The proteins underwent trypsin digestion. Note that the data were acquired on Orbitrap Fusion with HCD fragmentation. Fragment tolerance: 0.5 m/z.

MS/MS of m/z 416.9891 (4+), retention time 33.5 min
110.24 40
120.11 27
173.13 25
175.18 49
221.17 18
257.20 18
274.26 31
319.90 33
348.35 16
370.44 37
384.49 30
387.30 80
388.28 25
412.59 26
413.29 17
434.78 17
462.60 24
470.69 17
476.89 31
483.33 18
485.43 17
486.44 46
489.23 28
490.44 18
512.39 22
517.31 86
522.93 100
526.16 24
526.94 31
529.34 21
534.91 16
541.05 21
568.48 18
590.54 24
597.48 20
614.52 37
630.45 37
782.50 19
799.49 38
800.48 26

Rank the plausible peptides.
VTFRPQHGQQVLVR - 99%

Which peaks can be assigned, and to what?
- imm H, 110.24
- imm F, 120.11
- a2, 173.13
- y1, 175.18
- y2-NH3, 257.20
- y2, 274.26
- b3, 348.35
- y3, 387.30
- y3+i, 388.28
- precursor-H2O(4+), 412.59
- b8(2+), 462.60
- y4, 486.44
- y12(3+), 489.23
- y13(3+), 522.93
- b10(2+), 590.54
- y5-NH3, 597.48
- y5, 614.52
- y7-NH3, 782.50
- y7, 799.49

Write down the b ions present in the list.
b3, b8 and b10.

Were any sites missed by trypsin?
None were missed.

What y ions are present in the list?
y1, y2, y3, y4, y5, y7, y12 and y13.